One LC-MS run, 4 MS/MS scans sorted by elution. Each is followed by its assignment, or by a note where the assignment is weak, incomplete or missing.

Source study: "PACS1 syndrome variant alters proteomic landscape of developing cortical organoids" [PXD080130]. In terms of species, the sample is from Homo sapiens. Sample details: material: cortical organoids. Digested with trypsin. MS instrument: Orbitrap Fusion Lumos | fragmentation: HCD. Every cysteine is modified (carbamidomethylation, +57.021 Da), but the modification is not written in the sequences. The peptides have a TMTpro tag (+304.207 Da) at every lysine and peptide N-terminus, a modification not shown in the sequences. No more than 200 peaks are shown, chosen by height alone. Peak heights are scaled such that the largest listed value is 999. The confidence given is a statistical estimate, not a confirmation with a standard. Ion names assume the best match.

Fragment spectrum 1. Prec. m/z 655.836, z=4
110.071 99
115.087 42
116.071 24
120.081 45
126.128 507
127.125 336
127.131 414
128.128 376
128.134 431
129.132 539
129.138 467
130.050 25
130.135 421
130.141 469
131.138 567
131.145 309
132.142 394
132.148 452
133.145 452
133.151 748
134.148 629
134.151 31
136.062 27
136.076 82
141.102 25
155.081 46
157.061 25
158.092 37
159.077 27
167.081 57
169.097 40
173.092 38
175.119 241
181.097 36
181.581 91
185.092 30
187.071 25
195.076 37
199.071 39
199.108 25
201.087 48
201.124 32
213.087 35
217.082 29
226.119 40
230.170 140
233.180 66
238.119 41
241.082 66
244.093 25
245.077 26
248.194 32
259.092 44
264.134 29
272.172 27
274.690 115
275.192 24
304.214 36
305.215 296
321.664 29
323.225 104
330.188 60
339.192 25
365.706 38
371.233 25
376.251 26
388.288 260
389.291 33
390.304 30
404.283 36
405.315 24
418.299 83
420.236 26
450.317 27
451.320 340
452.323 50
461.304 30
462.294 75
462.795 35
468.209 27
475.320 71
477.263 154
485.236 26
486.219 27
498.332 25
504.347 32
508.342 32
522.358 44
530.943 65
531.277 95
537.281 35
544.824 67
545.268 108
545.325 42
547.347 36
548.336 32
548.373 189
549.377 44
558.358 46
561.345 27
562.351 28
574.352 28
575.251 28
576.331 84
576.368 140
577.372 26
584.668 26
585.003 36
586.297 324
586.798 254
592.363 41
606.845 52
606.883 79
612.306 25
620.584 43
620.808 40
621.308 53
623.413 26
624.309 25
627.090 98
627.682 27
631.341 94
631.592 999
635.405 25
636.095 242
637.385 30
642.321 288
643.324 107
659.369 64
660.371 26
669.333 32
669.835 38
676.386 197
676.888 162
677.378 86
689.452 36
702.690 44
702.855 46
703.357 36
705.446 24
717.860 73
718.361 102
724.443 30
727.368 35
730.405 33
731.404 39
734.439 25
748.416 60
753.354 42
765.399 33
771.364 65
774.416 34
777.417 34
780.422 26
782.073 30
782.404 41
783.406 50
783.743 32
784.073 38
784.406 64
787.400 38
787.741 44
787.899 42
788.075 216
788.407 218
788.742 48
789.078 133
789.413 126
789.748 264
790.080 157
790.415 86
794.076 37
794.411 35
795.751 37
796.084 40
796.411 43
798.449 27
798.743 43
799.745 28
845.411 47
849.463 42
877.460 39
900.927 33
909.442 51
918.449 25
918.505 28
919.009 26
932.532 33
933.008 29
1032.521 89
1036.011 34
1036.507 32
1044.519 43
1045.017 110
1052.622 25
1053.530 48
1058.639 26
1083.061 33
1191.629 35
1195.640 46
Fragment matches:
120.081 → imm F
126.128 → tag reporter
127.125 → tag reporter
127.131 → tag reporter
128.128 → tag reporter
128.134 → tag reporter
129.132 → tag reporter
129.138 → tag reporter
130.135 → tag reporter
130.141 → tag reporter
131.138 → tag reporter
131.145 → tag reporter
132.142 → tag reporter
132.148 → tag reporter
133.145 → tag reporter
133.151 → tag reporter
134.148 → tag reporter
134.151 → tag reporter
158.092 → y1-NH3
175.119 → y1
264.134 → y5-H2O²⁺
305.215 → cleaved tag
321.664 → y6²⁺
390.304 → a1
418.299 → b1
468.209 → PPGSE internal
475.320 → b2
544.824 → b7²⁺
545.268 → y5
545.325 → b7²⁺+i
548.373 → a3
549.377 → a3+i
558.358 → b3-H2O
576.368 → b3
577.372 → b3+i
586.297 → y10²⁺
586.798 → y10²⁺+i
620.808 → y11-H3PO4²⁺
621.308 → y11-H3PO4²⁺+i
624.309 → y6-H2O
631.341 → p-H3PO4⁴⁺
642.321 → y6
643.324 → y6+i
669.333 → y12-H3PO4²⁺
669.835 → y12-H3PO4²⁺+i
676.386 → b10-H3PO4²⁺
676.888 → b10-H3PO4²⁺+i
689.452 → b4
717.860 → y13-H3PO4²⁺
718.361 → y13-H3PO4²⁺+i
753.354 → y7-H2O
771.364 → y7
798.449 → b12-H3PO4²⁺
932.532 → b6
Proposed sequence: IGTLQDRPPS(ph)PFREPPGSER (0.99)
Modified residues: phosphorylation on S10
Intensity explained: 56%
Protein match: Pleckstrin homology-like domain family B member 1 (PHLDB1, Q86UU1)

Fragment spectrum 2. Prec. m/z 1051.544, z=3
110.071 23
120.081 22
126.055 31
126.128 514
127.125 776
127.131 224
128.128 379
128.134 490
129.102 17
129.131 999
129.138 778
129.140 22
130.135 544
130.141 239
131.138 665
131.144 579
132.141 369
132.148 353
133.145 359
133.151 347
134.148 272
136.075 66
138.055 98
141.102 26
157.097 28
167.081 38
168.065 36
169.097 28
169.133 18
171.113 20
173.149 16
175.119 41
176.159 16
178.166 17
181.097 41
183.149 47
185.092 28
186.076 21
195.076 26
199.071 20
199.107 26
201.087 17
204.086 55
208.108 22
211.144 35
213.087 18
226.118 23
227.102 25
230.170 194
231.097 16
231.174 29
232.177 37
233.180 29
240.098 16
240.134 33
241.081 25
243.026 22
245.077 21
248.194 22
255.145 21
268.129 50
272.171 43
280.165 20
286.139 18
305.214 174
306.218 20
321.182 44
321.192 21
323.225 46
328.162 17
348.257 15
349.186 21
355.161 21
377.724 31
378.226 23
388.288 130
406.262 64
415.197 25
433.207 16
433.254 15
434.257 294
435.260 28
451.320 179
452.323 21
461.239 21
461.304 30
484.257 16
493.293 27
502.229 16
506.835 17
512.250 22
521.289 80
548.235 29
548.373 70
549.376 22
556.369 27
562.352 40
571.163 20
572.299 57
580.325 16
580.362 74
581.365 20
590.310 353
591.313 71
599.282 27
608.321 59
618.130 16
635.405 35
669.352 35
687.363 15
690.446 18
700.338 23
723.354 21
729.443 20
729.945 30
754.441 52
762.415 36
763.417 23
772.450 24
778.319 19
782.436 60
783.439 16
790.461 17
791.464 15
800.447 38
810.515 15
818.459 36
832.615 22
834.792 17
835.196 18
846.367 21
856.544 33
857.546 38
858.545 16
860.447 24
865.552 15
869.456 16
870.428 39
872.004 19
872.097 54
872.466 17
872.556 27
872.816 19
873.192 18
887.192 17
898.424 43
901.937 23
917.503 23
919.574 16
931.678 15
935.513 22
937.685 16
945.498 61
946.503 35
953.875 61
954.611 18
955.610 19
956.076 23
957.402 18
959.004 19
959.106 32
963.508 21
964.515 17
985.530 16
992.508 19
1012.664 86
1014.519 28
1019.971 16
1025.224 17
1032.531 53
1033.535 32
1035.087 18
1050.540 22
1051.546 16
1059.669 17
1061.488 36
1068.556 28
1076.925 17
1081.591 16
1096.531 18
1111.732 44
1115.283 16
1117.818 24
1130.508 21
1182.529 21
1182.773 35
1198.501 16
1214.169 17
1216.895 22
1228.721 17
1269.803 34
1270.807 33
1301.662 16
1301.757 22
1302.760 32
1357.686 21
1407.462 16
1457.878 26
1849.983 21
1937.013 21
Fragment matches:
120.081 → imm F
126.128 → tag reporter
127.125 → tag reporter
127.131 → tag reporter
128.128 → tag reporter
128.134 → tag reporter
129.131 → tag reporter
129.138 → tag reporter
129.140 → tag reporter
130.135 → tag reporter
130.141 → tag reporter
131.138 → tag reporter
131.144 → tag reporter
132.141 → tag reporter
132.148 → tag reporter
133.145 → tag reporter
133.151 → tag reporter
134.148 → tag reporter
136.075 → imm Y
268.129 → SPT-H2O internal
286.139 → SPT internal
305.214 → cleaved tag
306.218 → cleaved tag+i
406.262 → a1
433.207 → SPTF internal
434.257 → b1
435.260 → b1+i
451.320 → y1
452.323 → y1+i
493.293 → a2
506.835 → y3²⁺
521.289 → b2
548.235 → PTFSD internal
556.369 → y4²⁺
562.352 → y2-H2O
580.325 → a3
580.362 → y2
581.365 → y2+i
590.310 → b3-H2O
591.313 → b3-H2O+i
608.321 → b3
635.405 → y6²⁺
687.363 → b4-H2O
690.446 → SAVK internal
729.443 → y8²⁺
729.945 → y8²⁺+i
790.461 → a5
791.464 → a5+i
800.447 → b5-H2O
818.459 → b5
1012.664 → y3
1051.546 → p³⁺
1061.488 → b6
1111.732 → y4
1130.508 → b7-H2O
1182.773 → y5
1269.803 → y6
1270.807 → y6+i
1457.878 → y8
Proposed sequence: ESSPLY(ph)SPTFSDSTSAVKEK (0.55); or ESS(ph)PLYSPTFSDSTSAVKEK (0.35)
The fragments leave the site open.
Protein match: Microtubule-associated protein 1B (MAP1B, P46821)

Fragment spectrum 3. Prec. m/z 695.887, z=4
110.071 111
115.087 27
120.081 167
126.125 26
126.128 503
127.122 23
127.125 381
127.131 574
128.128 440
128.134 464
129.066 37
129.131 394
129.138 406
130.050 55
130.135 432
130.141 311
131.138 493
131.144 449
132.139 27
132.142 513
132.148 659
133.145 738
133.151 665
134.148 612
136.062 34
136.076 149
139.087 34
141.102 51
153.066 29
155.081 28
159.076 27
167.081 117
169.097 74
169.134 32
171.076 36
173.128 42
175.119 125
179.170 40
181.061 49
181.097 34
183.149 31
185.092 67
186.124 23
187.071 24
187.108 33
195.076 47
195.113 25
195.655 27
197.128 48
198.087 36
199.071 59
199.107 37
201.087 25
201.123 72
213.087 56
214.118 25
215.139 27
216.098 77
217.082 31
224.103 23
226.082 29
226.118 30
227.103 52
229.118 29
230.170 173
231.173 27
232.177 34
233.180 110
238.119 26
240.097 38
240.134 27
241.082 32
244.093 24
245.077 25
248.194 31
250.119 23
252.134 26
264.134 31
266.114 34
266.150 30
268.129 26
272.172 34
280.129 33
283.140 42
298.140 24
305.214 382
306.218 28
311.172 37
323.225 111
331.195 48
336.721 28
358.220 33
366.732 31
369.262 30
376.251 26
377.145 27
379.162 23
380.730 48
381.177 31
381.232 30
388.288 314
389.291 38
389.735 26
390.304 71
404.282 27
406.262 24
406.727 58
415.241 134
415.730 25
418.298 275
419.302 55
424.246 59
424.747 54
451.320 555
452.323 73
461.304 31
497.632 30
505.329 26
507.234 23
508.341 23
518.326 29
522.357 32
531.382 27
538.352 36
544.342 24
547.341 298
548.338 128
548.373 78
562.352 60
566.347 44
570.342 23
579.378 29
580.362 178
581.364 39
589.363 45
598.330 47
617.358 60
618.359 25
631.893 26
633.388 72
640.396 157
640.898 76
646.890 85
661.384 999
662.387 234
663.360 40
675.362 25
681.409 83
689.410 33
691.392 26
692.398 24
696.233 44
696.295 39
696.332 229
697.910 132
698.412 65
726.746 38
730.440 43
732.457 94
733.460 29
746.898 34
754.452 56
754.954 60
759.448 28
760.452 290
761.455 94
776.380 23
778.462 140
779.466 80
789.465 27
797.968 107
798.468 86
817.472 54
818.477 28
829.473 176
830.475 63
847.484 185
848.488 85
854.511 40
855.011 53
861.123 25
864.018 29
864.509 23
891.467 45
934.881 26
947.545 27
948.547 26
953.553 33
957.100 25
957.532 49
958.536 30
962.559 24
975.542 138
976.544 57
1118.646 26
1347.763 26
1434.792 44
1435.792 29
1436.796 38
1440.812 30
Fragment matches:
126.125 → tag reporter
126.128 → tag reporter
127.122 → tag reporter
127.125 → tag reporter
127.131 → tag reporter
128.128 → tag reporter
128.134 → tag reporter
129.131 → tag reporter
129.138 → tag reporter
130.135 → tag reporter
130.141 → tag reporter
131.138 → tag reporter
131.144 → tag reporter
132.139 → tag reporter
132.142 → tag reporter
132.148 → tag reporter
133.145 → tag reporter
133.151 → tag reporter
134.148 → tag reporter
169.097 → VS-H2O internal
173.128 → LS-CO internal
181.097 → PT-H2O internal
186.124 → NV-CO internal
187.108 → VS internal
198.087 → SQ-H2O internal
199.107 → PT internal
201.123 → LS internal
214.118 → NV internal
216.098 → SQ internal
226.082 → EN-H2O internal
229.118 → LD internal
244.093 → EN internal
305.214 → cleaved tag
306.218 → cleaved tag+i
380.730 → y4-H2O²⁺
381.232 → y4-H2O²⁺+i
389.735 → y4²⁺
390.304 → a1
418.298 → b1
419.302 → b1+i
424.246 → y5-H3PO4²⁺
424.747 → y5-H3PO4²⁺+i
451.320 → y1
452.323 → y1+i
547.341 → b2
548.338 → DK internal
562.352 → y2-H2O
580.362 → y2
581.364 → y2+i
633.388 → a3
640.396 → y6-H3PO4²⁺
640.898 → y6-H3PO4²⁺+i
661.384 → b3
662.387 → b3+i
681.409 → y3
697.910 → y7-H3PO4²⁺
698.412 → y7-H3PO4²⁺+i
732.457 → a4
733.460 → a4+i
746.898 → y7²⁺
754.452 → y8-H3PO4²⁺
754.954 → y8-H3PO4²⁺+i
760.452 → b4
761.455 → b4+i
778.462 → y4
779.466 → y4+i
797.968 → y9-H3PO4²⁺
798.468 → y9-H3PO4²⁺+i
829.473 → b5-H2O
830.475 → b5-H2O+i
847.484 → b5
848.488 → b5+i
854.511 → y10-H3PO4²⁺
855.011 → y10-H3PO4²⁺+i
947.545 → a6
948.547 → a6+i
957.532 → b6-H2O
958.536 → b6-H2O+i
975.542 → b6
976.544 → b6+i
Proposed sequence: LENVSQLSLDKS(ph)PTEK (0.99)
Modified residues: phosphorylation on S12
Intensity explained: 73%
Protein match: Poly(ADP-ribose) glycohydrolase (PARG, Q86W56)

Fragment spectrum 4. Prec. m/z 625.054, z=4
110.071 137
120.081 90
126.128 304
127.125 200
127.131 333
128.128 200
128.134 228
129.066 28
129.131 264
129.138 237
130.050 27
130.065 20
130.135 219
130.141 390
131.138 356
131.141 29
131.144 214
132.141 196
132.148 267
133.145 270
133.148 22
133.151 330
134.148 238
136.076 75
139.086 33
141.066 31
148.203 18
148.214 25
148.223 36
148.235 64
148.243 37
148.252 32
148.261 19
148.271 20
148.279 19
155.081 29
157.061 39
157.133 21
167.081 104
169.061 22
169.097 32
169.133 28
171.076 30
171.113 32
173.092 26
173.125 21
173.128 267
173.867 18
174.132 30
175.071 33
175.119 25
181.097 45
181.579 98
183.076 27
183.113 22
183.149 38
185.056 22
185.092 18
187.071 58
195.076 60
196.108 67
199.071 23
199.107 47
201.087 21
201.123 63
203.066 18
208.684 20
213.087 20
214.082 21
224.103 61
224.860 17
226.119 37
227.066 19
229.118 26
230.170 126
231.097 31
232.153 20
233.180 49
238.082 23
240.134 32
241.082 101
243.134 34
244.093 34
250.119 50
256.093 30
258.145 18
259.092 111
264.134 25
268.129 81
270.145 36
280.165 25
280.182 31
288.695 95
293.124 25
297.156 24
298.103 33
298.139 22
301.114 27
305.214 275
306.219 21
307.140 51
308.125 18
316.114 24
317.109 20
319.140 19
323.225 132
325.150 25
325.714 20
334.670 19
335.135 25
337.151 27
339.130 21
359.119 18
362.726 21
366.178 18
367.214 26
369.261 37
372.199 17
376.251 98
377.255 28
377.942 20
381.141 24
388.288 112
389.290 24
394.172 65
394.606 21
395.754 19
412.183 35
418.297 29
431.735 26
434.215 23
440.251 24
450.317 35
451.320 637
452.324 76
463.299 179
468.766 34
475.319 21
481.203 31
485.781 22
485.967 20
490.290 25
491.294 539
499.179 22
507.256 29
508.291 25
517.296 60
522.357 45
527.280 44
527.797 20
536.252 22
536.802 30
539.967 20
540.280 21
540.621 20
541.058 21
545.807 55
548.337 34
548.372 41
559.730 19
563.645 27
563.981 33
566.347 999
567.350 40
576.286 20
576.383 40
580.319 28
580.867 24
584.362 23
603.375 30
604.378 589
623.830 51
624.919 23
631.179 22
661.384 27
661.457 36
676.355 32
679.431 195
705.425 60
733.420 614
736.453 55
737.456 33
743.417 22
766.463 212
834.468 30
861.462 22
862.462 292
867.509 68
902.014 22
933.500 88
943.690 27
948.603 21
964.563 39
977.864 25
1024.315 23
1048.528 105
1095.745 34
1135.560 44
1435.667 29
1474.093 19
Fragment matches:
126.128 → tag reporter
127.125 → tag reporter
127.131 → tag reporter
128.128 → tag reporter
128.134 → tag reporter
129.131 → tag reporter
129.138 → tag reporter
130.135 → tag reporter
130.141 → tag reporter
131.138 → tag reporter
131.141 → tag reporter
131.144 → tag reporter
132.141 → tag reporter
132.148 → tag reporter
133.145 → tag reporter
133.148 → tag reporter
133.151 → tag reporter
134.148 → tag reporter
157.061 → SS-H2O internal
171.113 → PT-CO internal
173.092 → EA-CO internal
173.128 → SI-CO internal
174.132 → SI-CO internal+i
175.071 → SS internal
181.097 → PT-H2O internal
183.076 → EA-H2O internal
183.113 → SI-H2O internal
185.056 → DS-H2O internal
187.071 → AD internal
199.107 → PT internal
201.087 → EA internal
201.123 → SI internal
203.066 → DS internal
229.118 → ID internal
231.097 → EE-CO internal
241.082 → EE-H2O internal
243.134 → LE internal
259.092 → EE internal
298.103 → EAD-H2O internal
305.214 → cleaved tag
306.219 → cleaved tag+i
316.114 → EAD internal
451.320 → y1
452.324 → y1+i
463.299 → a1
491.294 → b1
517.296 → y7-H3PO4²⁺
545.807 → y8-H3PO4²⁺
548.337 → y2-H2O
566.347 → y2
567.350 → y2+i
576.383 → a2
604.378 → b2
676.355 → y11-H3PO4²⁺
679.431 → y3
705.425 → a3
733.420 → b3
766.463 → y4
834.468 → a4
862.462 → b4
867.509 → y5
933.500 → b5
964.563 → y6
1048.528 → b6
1135.560 → b7
1435.667 → b11-H3PO4
Proposed sequence: WLEEADSSSGS(ph)PTSIDK (0.95)
Modified residues: phosphorylation on S11
Intensity explained: 70%
Protein match: POU domain, class 3, transcription factor 2 (POU3F2, P20265)